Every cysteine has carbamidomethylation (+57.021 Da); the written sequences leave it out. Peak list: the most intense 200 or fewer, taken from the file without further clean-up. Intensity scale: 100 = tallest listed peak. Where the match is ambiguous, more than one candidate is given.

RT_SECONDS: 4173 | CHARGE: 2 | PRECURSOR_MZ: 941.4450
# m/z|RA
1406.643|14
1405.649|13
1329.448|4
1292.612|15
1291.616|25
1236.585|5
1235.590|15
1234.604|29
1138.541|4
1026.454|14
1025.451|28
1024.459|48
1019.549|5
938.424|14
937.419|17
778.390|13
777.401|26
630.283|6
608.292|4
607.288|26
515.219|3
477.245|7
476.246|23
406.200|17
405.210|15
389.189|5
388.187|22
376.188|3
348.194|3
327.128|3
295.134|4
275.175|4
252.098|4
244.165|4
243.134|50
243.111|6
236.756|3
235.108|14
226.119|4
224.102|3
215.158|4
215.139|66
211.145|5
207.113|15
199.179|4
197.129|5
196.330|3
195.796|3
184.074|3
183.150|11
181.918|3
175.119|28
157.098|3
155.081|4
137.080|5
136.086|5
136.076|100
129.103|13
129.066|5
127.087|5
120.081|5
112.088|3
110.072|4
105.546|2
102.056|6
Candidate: EIYANGPISCGIMATER
Certainty: 99%
Mods: only the fixed ones
Molecular formula: C79H128N22O27S2
Calculated mass: 1880.8761 Da
Precursor mass error: -0.3 ppm
Matched intensity: 78%
Bond coverage: 12 of 16
Source protein: Cathepsin Z (CTSZ, Q9UBR2)
Location: 205-221
Stretches of unproven order: E1-I2, P7-I8, G11-I12, T15-E16
Ion assignments:
mz,ion
102.06,a1
112.09,immonium R-NH3
127.09,int GP-CO
136.08,immonium Y
137.08,immonium Y M+1
155.08,int GP
175.12,y1
183.15,int PI-CO
207.11,int YA-CO
211.15,int PI
215.14,a2
235.11,int YA
243.11,int ANG
243.13,b2
348.19,int IYA
388.19,b3-H2O
389.19,b3-H2O M+1
405.21,y3
406.20,b3
476.25,y4
477.25,y4 M+1
607.29,y5
608.29,y5 M+1
630.28,b6-H2O
777.40,y7
937.42,y8
938.42,y8 M+1
1024.46,y9
1234.60,y11
1291.62,y12
1292.61,y12 M+1
1405.65,y13
1406.64,b13

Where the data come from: Species sampled: Homo sapiens. Experimental condition: material: primary macrophages; treatment: uninfected; time: 6 h; extract: phosphopeptide enrichment (iron affinity); method: Q Exactive positive DDA top10 HCD, 110 min gradient. The fragmentation method was HCD.